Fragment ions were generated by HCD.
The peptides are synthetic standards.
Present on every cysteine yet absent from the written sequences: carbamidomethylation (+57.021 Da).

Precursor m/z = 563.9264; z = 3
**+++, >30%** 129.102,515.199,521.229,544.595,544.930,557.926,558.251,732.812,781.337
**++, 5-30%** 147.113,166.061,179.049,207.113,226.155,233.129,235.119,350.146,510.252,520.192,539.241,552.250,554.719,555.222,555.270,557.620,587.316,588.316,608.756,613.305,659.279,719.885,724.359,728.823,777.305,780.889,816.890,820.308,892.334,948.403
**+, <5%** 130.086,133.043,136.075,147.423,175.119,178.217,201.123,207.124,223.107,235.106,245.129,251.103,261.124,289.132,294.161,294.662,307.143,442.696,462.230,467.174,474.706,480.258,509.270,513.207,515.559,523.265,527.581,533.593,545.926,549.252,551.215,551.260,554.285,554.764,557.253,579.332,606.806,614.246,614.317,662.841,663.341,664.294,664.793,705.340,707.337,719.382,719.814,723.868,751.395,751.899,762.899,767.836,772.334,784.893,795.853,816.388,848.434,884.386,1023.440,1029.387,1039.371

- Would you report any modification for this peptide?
  No reportable modification.

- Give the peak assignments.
  175.119 is y1, 539.241 is y4, 724.359 is y6, 884.386 is y7, 442.696 is y7++, 608.756 is y10++, 659.279 is y11++, 732.812 is y12++, 781.337 is y13++, 226.155 is b2, 705.340 is b6, 1023.440 is b9, 521.229 is y4-H2O, 707.337 is y6-NH3, 772.334 is y13-H2O++, 948.403 is b8-H2O, 474.706 is b8-H2O++, 557.926 is precursor-H2O+++, 558.251 is precursor-NH3+++, 133.043 is imm C(cam)

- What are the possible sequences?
  KPFTCATCGKGFCR - firm, 99%

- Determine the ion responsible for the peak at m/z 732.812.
  The signal at m/z 732.812 corresponds to y12++, namely the last 12 residues (FTCATCGKGFCR), charge 2+.

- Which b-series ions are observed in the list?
  b2, b6 and b9.

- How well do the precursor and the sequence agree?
  Calculation gives m/z 563.9268, hence an error of -0.7 ppm.

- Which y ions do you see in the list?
  y1, y4, y6, y7, y10, y11, y12 and y13.